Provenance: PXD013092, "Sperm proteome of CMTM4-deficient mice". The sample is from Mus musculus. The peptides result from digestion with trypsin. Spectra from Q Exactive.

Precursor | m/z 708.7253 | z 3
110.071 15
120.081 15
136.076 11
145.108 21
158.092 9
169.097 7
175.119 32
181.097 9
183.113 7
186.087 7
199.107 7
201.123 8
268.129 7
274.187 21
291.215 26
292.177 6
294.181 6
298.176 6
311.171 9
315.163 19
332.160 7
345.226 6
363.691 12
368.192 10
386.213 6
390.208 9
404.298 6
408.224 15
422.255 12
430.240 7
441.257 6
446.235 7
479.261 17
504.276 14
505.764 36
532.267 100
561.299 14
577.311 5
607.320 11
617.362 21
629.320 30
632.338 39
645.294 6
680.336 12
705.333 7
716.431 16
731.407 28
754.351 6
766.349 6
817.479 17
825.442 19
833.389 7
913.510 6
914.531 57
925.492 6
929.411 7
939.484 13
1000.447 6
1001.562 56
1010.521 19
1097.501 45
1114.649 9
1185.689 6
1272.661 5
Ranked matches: {"(+144.10)-LC(+57.02)NPPVNAISPTVITEVR": "99%"}
Error: +0.5 ppm | Share of listed intensity explained: 55% | Bonds covered: 13 of 17 | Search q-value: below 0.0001 | Source protein: Peroxisomal bifunctional enzyme (Ehhadh, Q9DBM2) | Neutral mass: 2123.154 Da
Annotated peaks: y1 (175.119), y2 (274.187), y4 (504.276), y5 (617.362), y6 (716.431), y7 (817.479), y8 (914.531), y9 (1001.562), y10 (1114.649), y11 (1185.689), b3 (532.267), b4 (629.320), b6 (825.442), b7 (939.484), b8 (1010.521), y1-NH3 (158.092), internal PT-H2O (181.097), internal IS-H2O (183.113), internal NA (186.087), internal PT (199.107), internal IS (201.123), internal PPV (294.181), internal ISP (298.176), internal PVN (311.171), internal NPPV (408.224), internal PPVNA (479.261), whole tag (145.108)